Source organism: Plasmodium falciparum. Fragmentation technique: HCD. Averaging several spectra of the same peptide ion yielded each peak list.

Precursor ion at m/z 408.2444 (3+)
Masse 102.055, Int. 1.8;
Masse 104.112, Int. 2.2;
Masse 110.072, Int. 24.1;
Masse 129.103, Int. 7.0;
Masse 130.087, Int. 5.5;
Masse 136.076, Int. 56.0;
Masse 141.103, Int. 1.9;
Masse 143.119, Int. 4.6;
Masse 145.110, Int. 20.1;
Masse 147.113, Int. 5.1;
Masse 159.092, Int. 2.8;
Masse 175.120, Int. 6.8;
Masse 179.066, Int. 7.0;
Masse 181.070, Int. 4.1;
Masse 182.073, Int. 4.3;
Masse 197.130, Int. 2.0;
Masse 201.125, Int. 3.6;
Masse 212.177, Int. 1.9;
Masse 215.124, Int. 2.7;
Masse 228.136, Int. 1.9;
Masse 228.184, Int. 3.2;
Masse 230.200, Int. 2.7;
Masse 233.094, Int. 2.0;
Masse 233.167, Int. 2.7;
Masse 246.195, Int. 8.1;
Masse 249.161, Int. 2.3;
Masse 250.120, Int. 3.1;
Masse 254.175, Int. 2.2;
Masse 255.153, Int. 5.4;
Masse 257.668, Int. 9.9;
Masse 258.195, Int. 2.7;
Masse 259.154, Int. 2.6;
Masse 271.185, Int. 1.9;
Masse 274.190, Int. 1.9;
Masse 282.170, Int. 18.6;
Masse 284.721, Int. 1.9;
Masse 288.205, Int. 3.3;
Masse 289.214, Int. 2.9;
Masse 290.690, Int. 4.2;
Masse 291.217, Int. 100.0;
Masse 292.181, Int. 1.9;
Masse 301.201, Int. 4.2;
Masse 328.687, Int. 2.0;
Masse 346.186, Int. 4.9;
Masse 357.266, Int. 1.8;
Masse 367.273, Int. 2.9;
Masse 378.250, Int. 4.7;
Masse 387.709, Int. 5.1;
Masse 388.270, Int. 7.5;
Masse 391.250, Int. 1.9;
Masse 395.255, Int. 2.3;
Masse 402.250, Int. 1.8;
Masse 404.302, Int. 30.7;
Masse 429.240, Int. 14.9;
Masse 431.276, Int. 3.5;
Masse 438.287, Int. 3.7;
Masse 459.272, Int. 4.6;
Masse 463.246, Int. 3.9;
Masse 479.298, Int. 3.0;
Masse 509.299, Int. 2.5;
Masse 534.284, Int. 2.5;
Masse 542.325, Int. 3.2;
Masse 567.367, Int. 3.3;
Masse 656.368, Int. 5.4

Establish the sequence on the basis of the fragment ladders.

With a charge of 3+, the precursor at m/z 408.2444 amounts to 1221.711 Da as a neutral molecule.

Starting from water plus a proton (19.018), the y series reads from the C-terminus:
y1 291.217: +272.199 = K(+144.10)
y2 404.302: +113.085 = L/I
y3 567.367: +163.065 = Y
From the last y ion up to MH+: 655.35 = residues left unassigned

b ladder, starting at 1.007 for a proton, read from the N-terminus:
b1 282.170: +281.163 = H with the terminal +144.10
b2 429.240: +147.070 = F
b3 542.325: +113.085 = L/I
b4 656.368: +114.043 = N
From: last b ion; to: whole peptide (MH+ - H2O); difference: 548.34 = residues left unassigned

It matches [iTRAQ4plex]-HFLNYLK[iTRAQ4plex], which is 1221.711 Da by calculation. Telling L from I takes more than these masses.

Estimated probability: 99%
Interpreted peaks: 291.217 (y1), 136.076 (imm. Y), 404.302 (y2), 110.072 (imm. H), 145.110 (intact tag), 282.170 (b1), 429.240 (b2), 656.368 (b4), 567.367 (y3), 542.325 (b3), 215.124 (b2^2), 254.175 (a1), 328.687 (b4^2), 228.136 (int. LN), 274.190 (y1-NH3)